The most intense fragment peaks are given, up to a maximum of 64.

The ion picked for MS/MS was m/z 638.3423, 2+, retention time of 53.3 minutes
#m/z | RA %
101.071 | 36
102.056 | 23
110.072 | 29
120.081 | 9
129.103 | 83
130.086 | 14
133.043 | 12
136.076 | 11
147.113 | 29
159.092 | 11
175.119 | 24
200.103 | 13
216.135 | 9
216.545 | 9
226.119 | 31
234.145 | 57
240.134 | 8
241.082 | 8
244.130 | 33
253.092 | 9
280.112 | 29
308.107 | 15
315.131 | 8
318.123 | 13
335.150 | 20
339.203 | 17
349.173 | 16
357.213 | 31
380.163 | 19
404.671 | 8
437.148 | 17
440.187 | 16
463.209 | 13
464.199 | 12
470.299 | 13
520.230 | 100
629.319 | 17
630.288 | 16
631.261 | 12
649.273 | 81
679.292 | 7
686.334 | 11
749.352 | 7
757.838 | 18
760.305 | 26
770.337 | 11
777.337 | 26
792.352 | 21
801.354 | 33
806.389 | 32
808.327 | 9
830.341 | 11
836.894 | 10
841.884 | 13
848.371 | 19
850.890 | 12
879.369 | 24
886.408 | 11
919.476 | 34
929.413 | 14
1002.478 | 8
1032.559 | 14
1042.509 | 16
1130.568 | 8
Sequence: DKILGATIDN[Deamidated]SK
Match confidence: firm
Formula: C54H94N14O21; Error: -1.4 ppm; Bond coverage: 7 of 11; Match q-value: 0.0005; Measured neutral mass: 1274.670 Da; Order not shown by the fragments: D1-K2, G5-I8
Peaks accounted for:
147.113  y1
234.145  y2
349.173  y3
464.199  y4
806.389  y8
919.476  y9
1032.559  y10
244.130  b2
357.213  b3
470.299  b4
129.103  y1-H2O
130.086  y1-NH3
226.119  b2-H2O
339.203  b3-H2O
216.135  a2

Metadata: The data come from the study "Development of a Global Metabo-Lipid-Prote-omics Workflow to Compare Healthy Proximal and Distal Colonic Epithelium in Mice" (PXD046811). The sample analysed here came from Mus musculus. Proximal and distal colonic epithelium of healthy wild-type mice were compared using a combined metabolomics, lipidomics and proteomics workflow. Each colon region was sampled from four mice in three biopsies each. The proteomics data are label-free. The sample: genotype: wild type; health: healthy. The sample was digested using trypsin. Mass spectrometer Q Exactive HF-X, fragmentation HCD.